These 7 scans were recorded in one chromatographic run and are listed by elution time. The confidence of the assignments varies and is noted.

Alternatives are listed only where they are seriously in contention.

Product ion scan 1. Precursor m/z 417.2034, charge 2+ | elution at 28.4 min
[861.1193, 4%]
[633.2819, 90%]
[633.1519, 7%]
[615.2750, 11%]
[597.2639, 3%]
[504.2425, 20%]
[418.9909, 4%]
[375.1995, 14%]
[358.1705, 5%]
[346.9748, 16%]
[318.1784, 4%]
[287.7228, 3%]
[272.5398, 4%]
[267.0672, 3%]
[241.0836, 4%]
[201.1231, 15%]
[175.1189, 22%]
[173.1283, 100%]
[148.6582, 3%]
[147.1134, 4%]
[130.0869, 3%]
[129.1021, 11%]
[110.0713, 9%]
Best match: SIEEAER
Estimated confidence: medium, 75%
Fragment assignments: 173.13 a2; 175.12 y1; 201.12 b2; 358.17 y3-NH3; 375.20 y3; 504.24 y4; 615.28 y5-H2O; 633.28 y5

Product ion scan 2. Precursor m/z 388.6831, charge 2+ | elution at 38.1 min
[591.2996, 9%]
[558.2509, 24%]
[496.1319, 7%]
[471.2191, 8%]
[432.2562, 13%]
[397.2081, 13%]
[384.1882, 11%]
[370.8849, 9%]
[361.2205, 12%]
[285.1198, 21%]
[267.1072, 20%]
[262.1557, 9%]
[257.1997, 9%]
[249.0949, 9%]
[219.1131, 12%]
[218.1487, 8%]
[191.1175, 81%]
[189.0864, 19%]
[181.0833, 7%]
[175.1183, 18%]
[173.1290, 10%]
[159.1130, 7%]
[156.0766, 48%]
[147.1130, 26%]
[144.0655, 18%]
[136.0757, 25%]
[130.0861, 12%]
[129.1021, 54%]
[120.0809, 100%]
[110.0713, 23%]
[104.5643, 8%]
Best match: unidentified

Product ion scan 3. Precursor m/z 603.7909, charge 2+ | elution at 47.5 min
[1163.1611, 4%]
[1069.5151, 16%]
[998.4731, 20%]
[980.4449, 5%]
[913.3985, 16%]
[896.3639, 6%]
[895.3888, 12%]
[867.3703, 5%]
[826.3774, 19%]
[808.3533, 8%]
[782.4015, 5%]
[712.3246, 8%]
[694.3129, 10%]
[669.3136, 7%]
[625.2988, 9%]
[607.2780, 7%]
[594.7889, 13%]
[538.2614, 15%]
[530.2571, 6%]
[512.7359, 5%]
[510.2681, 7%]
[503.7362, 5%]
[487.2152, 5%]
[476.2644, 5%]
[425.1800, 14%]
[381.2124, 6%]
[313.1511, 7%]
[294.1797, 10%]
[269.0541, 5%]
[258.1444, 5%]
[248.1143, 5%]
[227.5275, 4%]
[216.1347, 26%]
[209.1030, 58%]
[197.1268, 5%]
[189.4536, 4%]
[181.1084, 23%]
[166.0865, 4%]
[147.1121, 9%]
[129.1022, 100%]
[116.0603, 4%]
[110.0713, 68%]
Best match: HASELSSNSKF
Estimated confidence: high, 99%
Mass error: -0.3 ppm | Explained intensity: 69% | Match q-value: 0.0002 | Protein: Peroxisomal catalase A (CTA1, P15202)
Fragment assignments: 110.07 Imm-H; 166.09 y1; 181.11 a2; 209.10 b2; 216.13 internal SK; 294.18 y2; 313.15 b6++; 381.21 y3; 425.18 b4; 510.27 a5; 512.74 b10-NH3++; 538.26 b5; 594.79 precursor-H2O++; 607.28 b6-H2O; 625.30 b6; 669.31 y6; 694.31 b7-H2O; 712.32 b7; 782.40 y7; 808.35 b8-H2O; 826.38 b8; 895.39 b9-H2O; 896.36 b9-NH3; 913.40 b9; 998.47 y9; 1069.52 y10

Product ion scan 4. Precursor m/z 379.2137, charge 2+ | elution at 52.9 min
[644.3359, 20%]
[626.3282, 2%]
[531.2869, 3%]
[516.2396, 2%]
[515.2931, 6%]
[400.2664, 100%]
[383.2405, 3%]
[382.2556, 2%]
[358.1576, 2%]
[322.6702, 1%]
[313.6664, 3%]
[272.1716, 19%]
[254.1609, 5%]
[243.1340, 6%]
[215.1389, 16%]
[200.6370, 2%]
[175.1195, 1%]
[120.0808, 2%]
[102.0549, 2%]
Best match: IEPGSVR
Estimated confidence: low, 45%
Fragment assignments: 102.05 Imm-E; 175.12 y1; 215.14 a2; 243.13 b2; 313.67 y6-H2O++; 322.67 y6++; 515.29 y5; 626.33 y6-H2O; 644.34 y6

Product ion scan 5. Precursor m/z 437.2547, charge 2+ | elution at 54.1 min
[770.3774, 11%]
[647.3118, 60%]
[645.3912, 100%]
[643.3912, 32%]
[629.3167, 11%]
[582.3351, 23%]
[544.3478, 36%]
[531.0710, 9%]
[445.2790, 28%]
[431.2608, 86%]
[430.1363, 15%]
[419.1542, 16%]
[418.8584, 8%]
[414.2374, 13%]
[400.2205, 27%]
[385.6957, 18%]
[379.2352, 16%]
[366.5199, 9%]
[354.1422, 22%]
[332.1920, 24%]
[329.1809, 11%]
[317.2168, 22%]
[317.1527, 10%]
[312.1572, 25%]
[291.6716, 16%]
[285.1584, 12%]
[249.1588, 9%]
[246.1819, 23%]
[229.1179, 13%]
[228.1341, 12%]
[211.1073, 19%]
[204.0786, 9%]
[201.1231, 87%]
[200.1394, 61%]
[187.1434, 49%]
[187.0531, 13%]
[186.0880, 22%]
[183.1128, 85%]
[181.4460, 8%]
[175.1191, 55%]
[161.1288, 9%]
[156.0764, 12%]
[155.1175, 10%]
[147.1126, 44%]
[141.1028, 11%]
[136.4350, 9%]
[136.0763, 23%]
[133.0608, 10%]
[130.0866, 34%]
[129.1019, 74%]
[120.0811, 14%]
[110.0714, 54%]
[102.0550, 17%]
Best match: EVTINAVK
Estimated confidence: high, 98%
Mass error: -2.2 ppm | Explained intensity: 44% | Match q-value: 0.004 | Protein: Protoporphyrinogen oxidase (HEM14, P40012)
Fragment assignments: 102.06 a1; 129.10 y1-H2O; 130.09 y1-NH3; 147.11 y1; 201.12 a2; 211.11 b2-H2O; 229.12 b2; 246.18 y2; 312.16 b3-H2O; 317.22 y3; 329.18 internal TIN; 400.22 internal TINA; 414.24 y4-NH3; 431.26 y4; 544.35 y5; 645.39 y6

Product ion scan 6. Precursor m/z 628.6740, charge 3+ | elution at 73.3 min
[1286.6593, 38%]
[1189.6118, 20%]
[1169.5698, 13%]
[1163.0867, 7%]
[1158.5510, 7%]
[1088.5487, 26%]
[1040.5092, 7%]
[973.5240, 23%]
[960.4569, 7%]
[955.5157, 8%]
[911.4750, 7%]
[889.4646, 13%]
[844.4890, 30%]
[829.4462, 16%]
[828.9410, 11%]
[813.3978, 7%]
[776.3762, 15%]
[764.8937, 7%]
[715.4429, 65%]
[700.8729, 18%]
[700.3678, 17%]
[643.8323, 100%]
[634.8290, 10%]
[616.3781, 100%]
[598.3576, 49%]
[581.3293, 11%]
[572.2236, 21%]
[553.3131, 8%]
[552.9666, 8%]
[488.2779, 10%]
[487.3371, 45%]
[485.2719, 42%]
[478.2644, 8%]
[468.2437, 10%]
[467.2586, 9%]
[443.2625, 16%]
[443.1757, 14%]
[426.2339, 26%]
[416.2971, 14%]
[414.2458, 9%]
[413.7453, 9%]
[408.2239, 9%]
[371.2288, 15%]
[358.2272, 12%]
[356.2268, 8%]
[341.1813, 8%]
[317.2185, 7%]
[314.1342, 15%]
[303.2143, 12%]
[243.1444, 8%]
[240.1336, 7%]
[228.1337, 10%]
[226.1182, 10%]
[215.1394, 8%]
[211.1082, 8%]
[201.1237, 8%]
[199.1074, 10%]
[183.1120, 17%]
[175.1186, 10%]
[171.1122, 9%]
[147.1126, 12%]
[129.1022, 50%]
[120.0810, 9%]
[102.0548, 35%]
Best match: LNKEIPTDEEVEAIRK
Estimated confidence: high, 99%
Mass error: +0.1 ppm | Explained intensity: 82% | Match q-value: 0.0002 | Protein: Mitochondrial inner membrane m-AAA protease component YTA12 (YTA12, P40341)
Fragment assignments: 102.05 Imm-E; 129.10 y1-H2O; 147.11 y1; 171.11 internal PT-CO; 199.11 internal PT; 211.11 b2-NH3; 228.13 b2; 243.14 b4++; 303.21 y2; 314.13 internal PTD; 356.23 b3; 358.23 y6++; 371.23 internal KEI; 413.75 y7-H2O++; 414.25 y7-H2O++ iso1; 416.30 y3; 443.18 internal PTDE; 467.26 b4-H2O; 468.24 b4-NH3; 478.26 y8-H2O++; 485.27 b4; 487.34 y4; 552.97 y14+++; 572.22 internal PTDEE; 581.33 b5-NH3; 598.36 b5; 616.38 y5; 634.83 b11++; 643.83 y11++; 700.37 y12++; 700.87 y12++ iso1; 715.44 y6; 764.89 y13++; 828.94 y14++; 829.45 y14++ iso1; 844.49 y7; 911.48 b8; 955.52 y8-H2O; 973.52 y8; 1040.51 b9; 1088.55 y9; 1169.57 b10; 1189.61 y10; 1286.66 y11

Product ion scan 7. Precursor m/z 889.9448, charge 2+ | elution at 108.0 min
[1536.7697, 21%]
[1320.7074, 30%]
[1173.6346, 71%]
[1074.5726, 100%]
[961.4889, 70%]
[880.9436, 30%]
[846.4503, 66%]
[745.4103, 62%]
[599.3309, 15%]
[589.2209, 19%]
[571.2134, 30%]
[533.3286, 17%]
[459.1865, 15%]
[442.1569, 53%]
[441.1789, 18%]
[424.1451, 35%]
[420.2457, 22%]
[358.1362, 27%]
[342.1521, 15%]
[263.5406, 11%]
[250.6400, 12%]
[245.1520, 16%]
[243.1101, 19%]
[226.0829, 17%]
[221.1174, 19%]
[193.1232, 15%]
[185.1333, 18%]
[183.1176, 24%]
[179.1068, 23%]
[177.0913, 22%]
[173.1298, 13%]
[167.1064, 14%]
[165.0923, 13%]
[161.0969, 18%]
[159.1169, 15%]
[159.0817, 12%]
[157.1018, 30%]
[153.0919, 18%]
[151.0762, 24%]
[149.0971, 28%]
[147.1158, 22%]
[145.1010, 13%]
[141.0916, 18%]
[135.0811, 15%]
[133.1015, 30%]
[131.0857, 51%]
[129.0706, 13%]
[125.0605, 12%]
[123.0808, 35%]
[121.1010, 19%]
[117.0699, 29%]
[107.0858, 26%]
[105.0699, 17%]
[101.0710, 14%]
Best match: QNDTFVIDTPDLTATK
Estimated confidence: high, 99%
Mass error: +0.9 ppm | Explained intensity: 47% | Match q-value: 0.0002 | Protein: Acyl-coenzyme A oxidase (POX1, P13711)
Fragment assignments: 101.07 a1; 226.08 b2-NH3; 243.11 b2; 358.14 b3; 420.25 y4; 441.18 b4-H2O; 442.16 b4-NH3; 459.19 b4; 533.33 y5; 589.22 b5-NH3; 745.41 y7; 846.45 y8; 880.94 precursor-H2O++; 961.49 y9; 1074.57 y10; 1173.63 y11; 1320.71 y12; 1536.77 y14

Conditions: Taxonomy: Saccharomyces cerevisiae. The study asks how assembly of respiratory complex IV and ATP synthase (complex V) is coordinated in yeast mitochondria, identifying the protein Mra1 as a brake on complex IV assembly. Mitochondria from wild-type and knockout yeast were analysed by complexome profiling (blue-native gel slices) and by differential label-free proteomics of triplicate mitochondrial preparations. Experimental condition: material: mitochondria. Protease for the digest: trypsin. The experiment used Orbitrap Exploris 480 as its mass spectrometer.